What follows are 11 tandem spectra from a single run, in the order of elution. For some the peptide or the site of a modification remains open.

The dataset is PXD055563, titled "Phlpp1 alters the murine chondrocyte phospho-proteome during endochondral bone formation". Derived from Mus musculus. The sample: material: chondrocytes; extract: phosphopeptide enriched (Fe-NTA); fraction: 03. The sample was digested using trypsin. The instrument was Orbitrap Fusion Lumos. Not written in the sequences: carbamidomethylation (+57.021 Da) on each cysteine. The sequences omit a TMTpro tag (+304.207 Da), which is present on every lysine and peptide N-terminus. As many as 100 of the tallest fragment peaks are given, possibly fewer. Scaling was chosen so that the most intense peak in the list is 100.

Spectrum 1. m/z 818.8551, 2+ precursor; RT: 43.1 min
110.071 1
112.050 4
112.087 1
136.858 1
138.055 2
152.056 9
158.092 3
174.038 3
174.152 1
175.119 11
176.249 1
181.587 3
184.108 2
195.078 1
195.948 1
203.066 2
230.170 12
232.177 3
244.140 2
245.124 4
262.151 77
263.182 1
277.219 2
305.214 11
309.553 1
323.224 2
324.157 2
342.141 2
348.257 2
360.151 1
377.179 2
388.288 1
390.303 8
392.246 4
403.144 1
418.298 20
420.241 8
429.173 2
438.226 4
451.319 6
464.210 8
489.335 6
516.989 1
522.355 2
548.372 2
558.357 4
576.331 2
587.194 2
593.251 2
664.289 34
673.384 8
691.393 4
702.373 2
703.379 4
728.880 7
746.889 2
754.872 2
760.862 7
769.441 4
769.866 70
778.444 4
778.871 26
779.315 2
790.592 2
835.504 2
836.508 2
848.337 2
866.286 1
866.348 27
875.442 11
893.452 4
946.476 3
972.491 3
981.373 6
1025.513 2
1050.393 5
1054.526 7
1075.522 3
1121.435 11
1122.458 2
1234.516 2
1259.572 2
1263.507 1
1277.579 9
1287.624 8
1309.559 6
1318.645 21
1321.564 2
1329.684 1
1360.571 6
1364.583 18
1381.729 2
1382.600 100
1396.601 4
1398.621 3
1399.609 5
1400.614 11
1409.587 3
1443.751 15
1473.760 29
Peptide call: LAS(ph)DSDAESDSR
Estimated confidence: 99%
Mods: phosphorylation on S3
Monoisotopic mass: 1635.6950 Da
Bond coverage: 11 of 11
Source protein: MAP kinase-activating death domain protein (Madd, Q80U28)
Ions assigned:
175.119	y1
262.151	y2
377.179	y3
464.210	y4
593.251	y5
664.289	y6
779.315	y7
866.348	y8
981.373	y9
418.298	b1
489.335	b2
158.092	y1-NH3
244.140	y2-H2O
245.124	y2-NH3
360.151	y3-NH3
848.337	y8-H2O
1050.393	y10-H3PO4
1121.435	y11-H3PO4
558.357	b3-H3PO4
673.384	b4-H3PO4
875.442	b6-H3PO4
946.476	b7-H3PO4
1075.522	b8-H3PO4
1277.579	b10-H3PO4
390.303	a1
769.866	prec-H3PO4(2+)
203.066	internal-DS
403.144	internal-SDAE
112.087	immonium R-NH3
305.214	intact tag

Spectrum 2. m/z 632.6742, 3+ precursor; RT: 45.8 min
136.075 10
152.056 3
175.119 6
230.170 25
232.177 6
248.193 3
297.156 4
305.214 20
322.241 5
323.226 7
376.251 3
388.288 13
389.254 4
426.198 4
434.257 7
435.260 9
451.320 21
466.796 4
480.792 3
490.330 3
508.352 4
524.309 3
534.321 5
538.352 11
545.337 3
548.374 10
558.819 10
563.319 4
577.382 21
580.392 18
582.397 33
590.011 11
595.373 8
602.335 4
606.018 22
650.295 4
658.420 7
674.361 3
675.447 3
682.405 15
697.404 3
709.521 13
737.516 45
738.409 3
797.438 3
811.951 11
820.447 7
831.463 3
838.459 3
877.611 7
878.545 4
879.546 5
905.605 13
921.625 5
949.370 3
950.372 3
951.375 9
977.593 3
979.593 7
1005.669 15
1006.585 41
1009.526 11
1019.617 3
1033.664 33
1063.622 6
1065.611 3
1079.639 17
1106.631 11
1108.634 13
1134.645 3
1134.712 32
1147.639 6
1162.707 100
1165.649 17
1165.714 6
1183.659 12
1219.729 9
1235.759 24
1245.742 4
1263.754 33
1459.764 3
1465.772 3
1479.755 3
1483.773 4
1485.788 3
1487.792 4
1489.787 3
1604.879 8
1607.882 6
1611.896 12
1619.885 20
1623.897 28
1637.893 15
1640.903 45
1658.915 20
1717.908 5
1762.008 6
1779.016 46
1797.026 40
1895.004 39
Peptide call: RTLPSTSS(ph)SGSK
Estimated confidence: 80%
Close rivals: RTLPSTS(ph)SSGSK 5%
The doubt is over which residue is modified.
Source protein: Nuclear factor 1 C-type (Nfic, P70255)
Ions assigned under the best match:
451.320	y1
538.352	y2
595.373	y3
682.405	y4
675.447	b3
480.792	b6(2+)
524.309	b7(2+)
838.459	y6-H3PO4
545.337	b2-NH3
658.420	b3-NH3
558.819	b8-H3PO4(2+)
602.335	b9-H3PO4(2+)
674.361	b11-H3PO4(2+)
305.214	intact tag

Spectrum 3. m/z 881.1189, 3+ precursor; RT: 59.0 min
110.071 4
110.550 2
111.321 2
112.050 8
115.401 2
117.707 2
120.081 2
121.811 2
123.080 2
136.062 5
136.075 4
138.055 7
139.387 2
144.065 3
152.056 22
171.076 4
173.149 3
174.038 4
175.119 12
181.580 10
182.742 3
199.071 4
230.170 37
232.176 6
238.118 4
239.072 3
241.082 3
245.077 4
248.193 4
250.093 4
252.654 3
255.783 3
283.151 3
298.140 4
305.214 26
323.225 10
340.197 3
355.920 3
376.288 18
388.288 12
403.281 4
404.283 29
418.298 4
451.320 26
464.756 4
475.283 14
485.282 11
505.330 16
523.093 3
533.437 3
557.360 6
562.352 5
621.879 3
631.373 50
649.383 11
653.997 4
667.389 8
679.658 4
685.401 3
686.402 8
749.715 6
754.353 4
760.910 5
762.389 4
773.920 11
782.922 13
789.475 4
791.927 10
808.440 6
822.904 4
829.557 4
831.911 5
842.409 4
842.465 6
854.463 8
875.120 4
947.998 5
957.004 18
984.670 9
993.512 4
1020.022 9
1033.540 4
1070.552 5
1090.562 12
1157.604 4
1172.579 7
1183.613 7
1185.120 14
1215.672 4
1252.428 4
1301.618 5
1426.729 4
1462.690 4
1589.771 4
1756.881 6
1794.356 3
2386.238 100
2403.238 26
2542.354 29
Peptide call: VTGS(ph)PAEEDEEETKK
Estimated confidence: 99%
Mods: phosphorylation on S4
Monoisotopic mass: 2640.3353 Da
Bond coverage: 10 of 14
Source protein: Coilin (Coil, Q5SU73)
Ions assigned:
451.320	y1
984.670	y3
557.360	y4(2+)
621.879	y5(2+)
686.402	y6(2+)
808.440	y8(2+)
957.004	y11(2+)
404.283	b1
505.330	b2
562.352	b3
947.998	y11-H2O(2+)
1020.022	y13-H3PO4(2+)
1070.552	y14-H3PO4(2+)
631.373	b4-H3PO4
1172.579	b9-H3PO4
1301.618	b10-H3PO4
376.288	a1
875.120	prec-H2O(3+)
298.140	internal-PAE
305.214	intact tag

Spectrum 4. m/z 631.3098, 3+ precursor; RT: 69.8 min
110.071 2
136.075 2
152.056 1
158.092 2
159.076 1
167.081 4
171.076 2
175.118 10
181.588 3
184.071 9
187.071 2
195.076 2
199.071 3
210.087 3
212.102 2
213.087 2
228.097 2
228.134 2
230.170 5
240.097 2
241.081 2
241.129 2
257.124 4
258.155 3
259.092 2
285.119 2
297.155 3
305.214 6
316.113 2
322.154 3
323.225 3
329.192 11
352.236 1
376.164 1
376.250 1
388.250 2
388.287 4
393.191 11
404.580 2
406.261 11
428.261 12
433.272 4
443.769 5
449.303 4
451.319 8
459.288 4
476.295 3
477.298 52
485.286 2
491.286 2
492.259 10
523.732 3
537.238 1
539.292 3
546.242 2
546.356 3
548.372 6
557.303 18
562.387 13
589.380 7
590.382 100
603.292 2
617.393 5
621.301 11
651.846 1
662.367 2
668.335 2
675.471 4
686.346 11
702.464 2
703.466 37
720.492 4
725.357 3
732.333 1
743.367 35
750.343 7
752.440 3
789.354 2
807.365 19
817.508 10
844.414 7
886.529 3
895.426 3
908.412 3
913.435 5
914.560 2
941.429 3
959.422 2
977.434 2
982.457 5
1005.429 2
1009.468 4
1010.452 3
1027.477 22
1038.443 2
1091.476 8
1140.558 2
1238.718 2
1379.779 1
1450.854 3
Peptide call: TALINS(ph)TGEEVAM(ox)R
Estimated confidence: 99%
Mods: phosphorylation on S6 and oxidation on M13
Monoisotopic mass: 1890.9083 Da
Bond coverage: 13 of 13
Source protein: Prelamin-A/C (Lmna, P48678)
Ions assigned:
175.118	y1
322.154	y2
393.191	y3
492.259	y4
621.301	y5
750.343	y6
807.365	y7
908.412	y8
406.261	b1
477.298	b2
590.382	b3
703.466	b4
817.508	b5
158.092	y1-NH3
258.155	y2-CH4SO
329.192	y3-CH4SO
376.164	y3-NH3
428.261	y4-CH4SO
557.303	y5-CH4SO
603.292	y5-H2O
686.346	y6-CH4SO
732.333	y6-H2O
743.367	y7-CH4SO
789.354	y7-H2O
844.414	y8-CH4SO
977.434	y9-H3PO4
1091.476	y10-H3PO4
546.242	y10-H3PO4(2+)
459.288	b2-H2O
886.529	b6-H3PO4
449.303	a2
562.387	a3
675.471	a4
159.076	internal-TG
187.071	internal-GE
228.134	internal-IN
241.081	internal-EE-H2O
259.092	internal-EE
316.113	internal-GEE
305.214	intact tag

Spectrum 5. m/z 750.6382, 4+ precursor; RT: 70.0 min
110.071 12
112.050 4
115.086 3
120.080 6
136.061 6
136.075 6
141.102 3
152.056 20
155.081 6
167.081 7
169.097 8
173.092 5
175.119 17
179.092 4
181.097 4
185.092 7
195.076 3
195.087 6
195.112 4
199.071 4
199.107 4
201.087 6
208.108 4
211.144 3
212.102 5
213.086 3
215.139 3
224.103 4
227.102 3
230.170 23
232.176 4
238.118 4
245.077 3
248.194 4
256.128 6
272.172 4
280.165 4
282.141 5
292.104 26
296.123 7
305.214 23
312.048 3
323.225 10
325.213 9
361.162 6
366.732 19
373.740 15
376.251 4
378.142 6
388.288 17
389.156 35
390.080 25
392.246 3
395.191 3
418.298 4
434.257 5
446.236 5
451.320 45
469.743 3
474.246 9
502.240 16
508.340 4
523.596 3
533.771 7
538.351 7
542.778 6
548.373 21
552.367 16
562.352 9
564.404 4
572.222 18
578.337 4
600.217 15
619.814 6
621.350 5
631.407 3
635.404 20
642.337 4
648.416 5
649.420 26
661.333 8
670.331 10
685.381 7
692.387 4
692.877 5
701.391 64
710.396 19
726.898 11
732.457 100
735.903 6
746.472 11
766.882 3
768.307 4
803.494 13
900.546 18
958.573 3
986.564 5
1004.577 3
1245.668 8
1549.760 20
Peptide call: RSLQS(ph)QPGTQTLAEAEDGPPTK
Estimated confidence: 75%
Close rivals: RSLQSQPGT(ph)QTLAEAEDGPPTK 10%; RS(ph)LQSQPGTQTLAEAEDGPPTK 5%
The doubt is over which residue is modified.
Source protein: Target of EGR1 protein 1 (Toe1, Q9D2E2)
Ions assigned under the best match:
451.320	y1
552.367	y2
649.420	y3
325.213	y3(2+)
746.472	y4
373.740	y4(2+)
803.494	y5
542.778	b6(2+)
619.814	b8(2+)
670.331	b9(2+)
631.407	y3-H2O
469.743	b5-H2O(2+)
986.564	b6-H3PO4
533.771	b6-H2O(2+)
621.350	b9-H3PO4(2+)
661.333	b9-H2O(2+)
685.381	b10-H3PO4(2+)
735.903	b11-H3PO4(2+)
305.214	intact tag

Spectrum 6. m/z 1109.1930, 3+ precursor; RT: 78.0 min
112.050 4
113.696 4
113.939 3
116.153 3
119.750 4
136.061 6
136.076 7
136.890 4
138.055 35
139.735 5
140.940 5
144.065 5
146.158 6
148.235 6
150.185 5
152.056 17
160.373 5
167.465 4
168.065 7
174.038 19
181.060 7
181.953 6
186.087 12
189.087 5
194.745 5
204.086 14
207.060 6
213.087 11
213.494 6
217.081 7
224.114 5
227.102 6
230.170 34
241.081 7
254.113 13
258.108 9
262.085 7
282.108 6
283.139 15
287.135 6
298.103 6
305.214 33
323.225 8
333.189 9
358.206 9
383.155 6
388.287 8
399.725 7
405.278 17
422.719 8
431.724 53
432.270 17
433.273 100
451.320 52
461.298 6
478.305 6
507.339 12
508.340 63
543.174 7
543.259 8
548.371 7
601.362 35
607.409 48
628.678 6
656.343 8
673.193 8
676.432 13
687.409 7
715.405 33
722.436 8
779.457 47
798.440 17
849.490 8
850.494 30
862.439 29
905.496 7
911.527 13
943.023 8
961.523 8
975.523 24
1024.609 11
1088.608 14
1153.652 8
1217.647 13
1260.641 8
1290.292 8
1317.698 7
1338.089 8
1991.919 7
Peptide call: QPANM(ox)ILET(ph)GQESETTSEEAGDVGK
Estimated confidence: 30%
Close rivals: QPANM(ox)ILETGQES(ph)ETTSEEAGDVGK 20%; QPANM(ox)ILETGQESETTS(ph)EEAGDVGK 20%; QPANM(ox)ILETGQESETT(ph)SEEAGDVGK 15%
The doubt is over which residue is modified.
Source protein: Transport and Golgi organization protein 1 homolog (Mia3, Q8BI84)
Ions assigned under the best match:
451.320	y1
508.340	y2
607.409	y3
722.436	y4
779.457	y5
850.494	y6
433.273	b1
601.362	b3
715.405	b4
862.439	b5
975.523	b6
1088.608	b7
1217.647	b8
961.523	y7-H2O
798.440	b5-CH4SO
911.527	b6-CH4SO
1024.609	b7-CH4SO
1153.652	b8-CH4SO
405.278	a1
687.409	a4
186.087	internal-AN
189.087	internal-TS
217.081	internal-ES
258.108	internal-QE
262.085	internal-NM(ox)
283.139	internal-PAN
543.259	internal-PANM(ox)I
656.343	internal-PANM(ox)IL
305.214	intact tag

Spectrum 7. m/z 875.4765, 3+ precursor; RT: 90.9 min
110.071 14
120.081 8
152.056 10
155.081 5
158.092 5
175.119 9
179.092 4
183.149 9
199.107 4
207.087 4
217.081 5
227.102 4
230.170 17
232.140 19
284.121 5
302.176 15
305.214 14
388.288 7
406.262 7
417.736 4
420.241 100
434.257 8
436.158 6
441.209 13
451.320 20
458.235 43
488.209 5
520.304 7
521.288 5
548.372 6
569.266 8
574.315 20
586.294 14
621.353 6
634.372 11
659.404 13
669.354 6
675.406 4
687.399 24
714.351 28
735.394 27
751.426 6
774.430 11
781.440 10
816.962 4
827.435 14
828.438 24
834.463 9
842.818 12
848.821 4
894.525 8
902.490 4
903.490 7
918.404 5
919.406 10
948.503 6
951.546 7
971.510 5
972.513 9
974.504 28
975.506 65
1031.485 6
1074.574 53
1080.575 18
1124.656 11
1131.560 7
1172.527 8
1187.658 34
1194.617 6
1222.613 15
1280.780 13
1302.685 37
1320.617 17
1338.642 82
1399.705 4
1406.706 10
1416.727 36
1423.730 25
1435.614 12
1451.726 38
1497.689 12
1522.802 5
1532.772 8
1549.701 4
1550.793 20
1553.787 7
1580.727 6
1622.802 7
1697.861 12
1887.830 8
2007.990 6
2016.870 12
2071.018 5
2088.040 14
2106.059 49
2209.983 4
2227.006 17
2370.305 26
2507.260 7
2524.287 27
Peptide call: ESLFLGPES(ph)PKGQDK
Estimated confidence: 90%
Mods: phosphorylation on S9
Monoisotopic mass: 2623.4080 Da
Bond coverage: 9 of 14
Source protein: Protein TASOR 2 (Tasor2, Q5DTT3)
Ions assigned:
451.320	y1
751.426	y4
1280.780	y6
434.257	b1
521.288	b2
634.372	b3
781.440	b4
894.525	b5
951.546	b6
675.406	y7-H3PO4(2+)
828.438	y9-H2O(2+)
816.962	y10-H3PO4(2+)
406.262	a1
842.818	prec-H3PO4(3+)
120.081	immonium F
305.214	intact tag

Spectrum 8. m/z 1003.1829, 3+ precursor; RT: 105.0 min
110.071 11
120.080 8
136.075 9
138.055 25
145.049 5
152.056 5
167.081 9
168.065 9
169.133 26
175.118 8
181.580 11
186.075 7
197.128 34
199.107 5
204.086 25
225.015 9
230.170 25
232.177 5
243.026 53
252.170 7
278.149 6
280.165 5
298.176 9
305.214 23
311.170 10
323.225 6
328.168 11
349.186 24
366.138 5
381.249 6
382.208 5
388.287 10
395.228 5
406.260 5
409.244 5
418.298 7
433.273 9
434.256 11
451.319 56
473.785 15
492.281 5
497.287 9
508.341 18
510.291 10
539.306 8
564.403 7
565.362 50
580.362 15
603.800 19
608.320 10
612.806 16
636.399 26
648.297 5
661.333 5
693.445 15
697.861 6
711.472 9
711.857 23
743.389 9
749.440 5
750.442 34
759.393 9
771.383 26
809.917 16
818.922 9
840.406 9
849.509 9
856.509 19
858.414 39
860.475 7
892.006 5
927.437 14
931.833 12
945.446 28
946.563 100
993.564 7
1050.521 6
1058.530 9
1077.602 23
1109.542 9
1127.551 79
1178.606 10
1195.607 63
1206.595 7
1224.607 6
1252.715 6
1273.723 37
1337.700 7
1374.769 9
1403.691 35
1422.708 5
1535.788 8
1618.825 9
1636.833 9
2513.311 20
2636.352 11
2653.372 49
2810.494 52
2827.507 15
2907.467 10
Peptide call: ESSYSSLS(ph)PPTLTPVMPVNAGGK
Estimated confidence: 99%
Mods: phosphorylation on S8
Monoisotopic mass: 3006.5270 Da
Bond coverage: 17 of 22
Source protein: Probable JmjC domain-containing histone demethylation protein 2C (Jmjd1c, Q69ZK6)
Ions assigned:
451.319	y1
508.341	y2
565.362	y3
636.399	y4
750.442	y5
849.509	y6
946.563	y7
473.785	y7(2+)
1077.602	y8
539.306	y8(2+)
1273.723	y10
1374.769	y11
892.006	y15(2+)
434.256	b1
608.320	b3
771.383	b4
858.414	b5
945.446	b6
1058.530	b7
840.406	b5-H2O
927.437	b6-H2O
1127.551	b8-H3PO4
1224.607	b9-H3PO4
1422.708	b11-H3PO4
1535.788	b12-H3PO4
1636.833	b13-H3PO4
406.260	a1
743.389	a4
169.133	internal-PV-CO
197.128	internal-PV
199.107	internal-PT
280.165	internal-TPV-H2O
298.176	internal-TPV
311.170	internal-PVN
328.168	internal-PVM
382.208	internal-PVNA
409.244	internal-PPTL
510.291	internal-PPTLT
136.075	immonium Y
305.214	intact tag

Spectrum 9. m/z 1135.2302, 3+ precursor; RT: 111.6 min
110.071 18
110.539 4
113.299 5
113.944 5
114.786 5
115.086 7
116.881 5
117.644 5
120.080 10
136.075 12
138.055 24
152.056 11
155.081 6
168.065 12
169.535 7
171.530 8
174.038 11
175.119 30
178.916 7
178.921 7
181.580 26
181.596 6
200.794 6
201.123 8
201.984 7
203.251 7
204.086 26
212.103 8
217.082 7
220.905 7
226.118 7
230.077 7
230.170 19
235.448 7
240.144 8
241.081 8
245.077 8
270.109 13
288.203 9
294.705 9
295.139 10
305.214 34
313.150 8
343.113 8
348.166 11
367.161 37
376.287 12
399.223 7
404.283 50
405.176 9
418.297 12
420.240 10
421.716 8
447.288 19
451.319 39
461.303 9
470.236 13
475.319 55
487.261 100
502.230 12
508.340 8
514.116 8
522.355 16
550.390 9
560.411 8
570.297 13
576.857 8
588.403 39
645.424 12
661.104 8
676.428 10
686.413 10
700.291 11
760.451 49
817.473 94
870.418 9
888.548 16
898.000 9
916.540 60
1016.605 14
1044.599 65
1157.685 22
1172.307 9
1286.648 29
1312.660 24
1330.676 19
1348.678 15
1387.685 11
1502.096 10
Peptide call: VALGDGVQLPPGDYSTTPGGTLFSTT(ph)PGGTR
Estimated confidence: 50%
Close rivals: VALGDGVQLPPGDYSTT(ph)PGGTLFSTTPGGTR 20%; VALGDGVQLPPGDYS(ph)TTPGGTLFSTTPGGTR 5%; VALGDGVQLPPGDYSTTPGGTLFS(ph)TTPGGTR 5%
The doubt is over which residue is modified.
Ions assigned under the best match:
175.119	y1
487.261	y5
404.283	b1
475.319	b2
588.403	b3
645.424	b4
760.451	b5
817.473	b6
916.540	b7
1044.599	b8
1157.685	b9
470.236	y5-NH3
570.297	y6-H3PO4
1330.676	y14-H3PO4
376.287	a1
560.411	a3
888.548	a7
1016.605	a8
155.081	internal-PG
212.103	internal-PGG
230.077	internal-GDG
270.109	internal-PGD
313.150	internal-TPGG
367.161	internal-PPGD
120.080	immonium F
136.075	immonium Y
305.214	intact tag

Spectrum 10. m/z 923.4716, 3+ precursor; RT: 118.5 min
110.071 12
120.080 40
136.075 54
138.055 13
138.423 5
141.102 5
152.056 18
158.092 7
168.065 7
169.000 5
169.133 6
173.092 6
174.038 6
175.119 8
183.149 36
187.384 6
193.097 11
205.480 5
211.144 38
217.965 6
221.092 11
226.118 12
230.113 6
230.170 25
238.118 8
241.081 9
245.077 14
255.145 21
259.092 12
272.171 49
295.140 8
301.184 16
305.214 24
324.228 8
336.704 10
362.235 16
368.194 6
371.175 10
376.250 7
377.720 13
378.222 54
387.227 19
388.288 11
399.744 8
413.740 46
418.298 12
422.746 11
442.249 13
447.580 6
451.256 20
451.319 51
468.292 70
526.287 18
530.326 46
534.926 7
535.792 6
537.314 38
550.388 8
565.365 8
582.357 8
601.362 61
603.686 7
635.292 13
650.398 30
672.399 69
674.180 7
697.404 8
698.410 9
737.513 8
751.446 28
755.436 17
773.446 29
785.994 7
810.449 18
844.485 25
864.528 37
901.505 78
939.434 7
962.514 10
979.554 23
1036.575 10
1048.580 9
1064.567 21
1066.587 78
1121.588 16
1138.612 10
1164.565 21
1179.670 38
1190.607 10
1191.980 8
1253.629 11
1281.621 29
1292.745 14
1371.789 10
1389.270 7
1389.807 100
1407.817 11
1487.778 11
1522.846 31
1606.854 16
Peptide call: GPAAATAGYGCPLLSDLTLS(ph)PVPR
Estimated confidence: 99%
Mods: phosphorylation on S20
Monoisotopic mass: 2767.3941 Da
Bond coverage: 16 of 23
Source protein: Transcription factor Gibbin (Ahdc1, Q6PAL7)
Ions assigned:
175.119	y1
272.171	y2
468.292	y4
635.292	y5
962.514	y8
1164.565	y10
1487.778	y13
362.235	b1
530.326	b3
601.362	b4
672.399	b5
773.446	b6
844.485	b7
901.505	b8
1064.567	b9
1121.588	b10
1281.621	b11
158.092	y1-NH3
255.145	y2-NH3
537.314	y5-H3PO4
650.398	y6-H3PO4
751.446	y7-H3PO4
864.528	y8-H3PO4
979.554	y9-H3PO4
1066.587	y10-H3PO4
1179.670	y11-H3PO4
1292.745	y12-H3PO4
1389.807	y13-H3PO4
1606.854	y15-H3PO4
755.436	b6-H2O
1036.575	a9
1253.629	a11
173.092	internal-AT
183.149	internal-PL-CO
193.097	internal-GY-CO
211.144	internal-PL
221.092	internal-GY
230.113	internal-TAG
324.228	internal-PLL
371.175	internal-CPL
526.287	internal-PLLSD
136.075	immonium Y
305.214	intact tag

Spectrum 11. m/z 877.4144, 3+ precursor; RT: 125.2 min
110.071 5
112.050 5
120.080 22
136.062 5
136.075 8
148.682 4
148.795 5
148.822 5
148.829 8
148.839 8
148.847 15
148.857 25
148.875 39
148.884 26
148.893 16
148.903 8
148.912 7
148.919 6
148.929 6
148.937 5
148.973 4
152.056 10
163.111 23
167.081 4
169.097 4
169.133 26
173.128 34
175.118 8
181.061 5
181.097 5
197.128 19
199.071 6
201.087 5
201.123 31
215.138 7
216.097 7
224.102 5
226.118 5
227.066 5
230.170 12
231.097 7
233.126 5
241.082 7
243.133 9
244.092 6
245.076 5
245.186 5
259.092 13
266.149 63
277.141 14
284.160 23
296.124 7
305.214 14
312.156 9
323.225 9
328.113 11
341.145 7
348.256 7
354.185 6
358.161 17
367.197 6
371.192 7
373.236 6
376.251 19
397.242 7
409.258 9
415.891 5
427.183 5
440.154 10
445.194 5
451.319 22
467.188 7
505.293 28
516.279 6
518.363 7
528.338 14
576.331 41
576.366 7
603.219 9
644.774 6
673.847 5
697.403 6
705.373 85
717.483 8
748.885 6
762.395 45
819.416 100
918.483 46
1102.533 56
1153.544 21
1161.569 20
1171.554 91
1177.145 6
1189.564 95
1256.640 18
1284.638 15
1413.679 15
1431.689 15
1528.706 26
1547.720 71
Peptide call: AEAEGGVS(ph)DSLEDIEESPVSII
Estimated confidence: 65%
Close rivals: AEAEGGVSDS(ph)LEDIEESPVSII 15%; AEAEGGVSDSLEDIEES(ph)PVSII 15%
The doubt is over which residue is modified.
Source protein: Ring finger protein 113A1 (Rnf113a1, Q8R3P8)
Ions assigned under the best match:
245.186	y2
528.338	y5
376.251	b1
505.293	b2
576.331	b3
705.373	b4
762.395	b5
819.416	b6
918.483	b7
1102.533	b9-H3PO4
1189.564	b10-H3PO4
1431.689	b12-H3PO4
348.256	a1
244.092	internal-EGG
266.149	internal-SPV-H2O
284.160	internal-SPV
358.161	internal-LED
371.192	internal-SPVS
397.242	internal-PVSI
445.194	internal-DSLE
305.214	intact tag